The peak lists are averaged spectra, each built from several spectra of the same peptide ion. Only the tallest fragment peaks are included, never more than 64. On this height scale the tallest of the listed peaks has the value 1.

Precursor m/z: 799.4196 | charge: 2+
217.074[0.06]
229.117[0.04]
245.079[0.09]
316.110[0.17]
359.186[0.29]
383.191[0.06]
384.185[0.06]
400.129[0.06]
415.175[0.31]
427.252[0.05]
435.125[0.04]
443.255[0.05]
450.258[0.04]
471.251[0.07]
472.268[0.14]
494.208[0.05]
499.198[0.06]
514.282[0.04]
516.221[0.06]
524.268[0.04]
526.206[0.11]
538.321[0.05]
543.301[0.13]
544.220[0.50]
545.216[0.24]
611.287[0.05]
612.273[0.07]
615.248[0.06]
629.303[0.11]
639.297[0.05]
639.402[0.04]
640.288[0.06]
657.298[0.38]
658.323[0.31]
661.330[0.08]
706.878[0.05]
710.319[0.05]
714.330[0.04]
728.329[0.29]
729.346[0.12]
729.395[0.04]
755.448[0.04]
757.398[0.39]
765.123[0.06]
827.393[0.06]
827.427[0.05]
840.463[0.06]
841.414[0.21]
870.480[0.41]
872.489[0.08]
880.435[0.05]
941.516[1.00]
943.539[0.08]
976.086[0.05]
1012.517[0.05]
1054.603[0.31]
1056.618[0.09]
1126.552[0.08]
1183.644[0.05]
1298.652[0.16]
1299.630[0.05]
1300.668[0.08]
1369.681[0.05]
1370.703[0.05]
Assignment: DLADEIALVDALPDK
Confidence: very high
Molecular formula: C70H116N16O26
Monoisotopic mass: 1596.8247 Da
Bonds covered: 11 of 14
Residues whose order the peaks leave open: D1-L2, P13-K15
Interpreted peaks: 229.117 b2, 316.110 internal ADE, 359.186 y3, 415.175 b4, 427.252 internal EIAL, 471.251 y9^2, 472.268 y4, 516.221 a5, 526.206 b5-18, 543.301 y5, 544.220 b5, 545.216 b5+i, 629.303 a6, 639.297 b6-18, 657.298 b6, 658.323 y6, 710.319 b7-18, 728.329 b7, 757.398 y7, 841.414 b8, 870.480 y8, 941.516 y9, 1054.603 y10, 1126.552 b11, 1183.644 y11, 1298.652 y12, 1369.681 y13, 1370.703 y13+i

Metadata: In terms of species, the sample is from Zea mays. MS/MS fragmentation: CID.